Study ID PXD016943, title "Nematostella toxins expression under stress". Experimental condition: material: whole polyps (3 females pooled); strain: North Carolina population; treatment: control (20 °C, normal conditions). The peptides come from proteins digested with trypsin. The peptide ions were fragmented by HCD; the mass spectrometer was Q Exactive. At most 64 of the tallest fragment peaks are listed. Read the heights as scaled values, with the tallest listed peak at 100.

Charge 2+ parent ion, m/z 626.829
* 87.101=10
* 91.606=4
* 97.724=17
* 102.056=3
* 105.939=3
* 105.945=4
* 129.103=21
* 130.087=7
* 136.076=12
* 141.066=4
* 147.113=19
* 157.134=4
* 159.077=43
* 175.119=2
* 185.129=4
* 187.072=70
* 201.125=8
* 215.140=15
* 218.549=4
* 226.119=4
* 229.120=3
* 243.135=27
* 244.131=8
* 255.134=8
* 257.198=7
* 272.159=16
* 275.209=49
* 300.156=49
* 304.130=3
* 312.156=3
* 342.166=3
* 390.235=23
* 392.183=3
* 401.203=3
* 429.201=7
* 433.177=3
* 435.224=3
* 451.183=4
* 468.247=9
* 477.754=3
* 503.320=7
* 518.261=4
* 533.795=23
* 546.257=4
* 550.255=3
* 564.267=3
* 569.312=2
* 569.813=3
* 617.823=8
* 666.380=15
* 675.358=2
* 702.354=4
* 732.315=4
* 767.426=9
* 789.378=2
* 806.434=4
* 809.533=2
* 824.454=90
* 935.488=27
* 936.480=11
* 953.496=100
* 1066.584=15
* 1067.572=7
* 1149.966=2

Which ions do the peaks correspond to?
| m/z | ion |
|---|---|
| 102.056 | immonium E |
| 129.103 | y1-H2O |
| 130.087 | y1-NH3 |
| 136.076 | immonium Y |
| 147.113 | y1 |
| 157.134 | internal AI-CO |
| 159.077 | a2 |
| 185.129 | internal AI |
| 187.072 | b2 |
| 201.125 | internal ID-CO |
| 215.140 | internal IE-CO |
| 229.120 | internal ID |
| 243.135 | internal IE |
| 244.131 | internal DK |
| 257.198 | y2-H2O |
| 272.159 | a3 |
| 275.209 | y2 |
| 300.156 | b3 |
| 390.235 | y3 |
| 392.183 | internal YID |
| 401.203 | a4 |
| 429.201 | b4 |
| 435.224 | internal GTYI |
| 451.183 | internal EGTY |
| 468.247 | y8-H2O++ |
| 503.320 | y4 |
| 533.795 | y9++ |
| 569.312 | y10++ |
| 569.813 | y10++ isotope |
| 617.823 | precursor-H2O++ |
| 666.380 | y5 |
| 732.315 | b7-H2O |
| 767.426 | y6 |
| 824.454 | y7 |
| 935.488 | y8-H2O |
| 953.496 | y8 |
| 1066.584 | y9 |

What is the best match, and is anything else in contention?
DAIEGTYIDKK
Probability correct: 0.99

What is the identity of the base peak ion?
The signal at m/z 953.496 is annotated y8: the last 8 residues (EGTYIDKK), charge 1+.

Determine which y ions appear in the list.
y1, y2, y3, y4, y5, y6, y7, y8, y9 and y10.

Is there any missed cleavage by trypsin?
Number missed: 1, directly after K10.

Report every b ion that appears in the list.
b2, b3 and b4.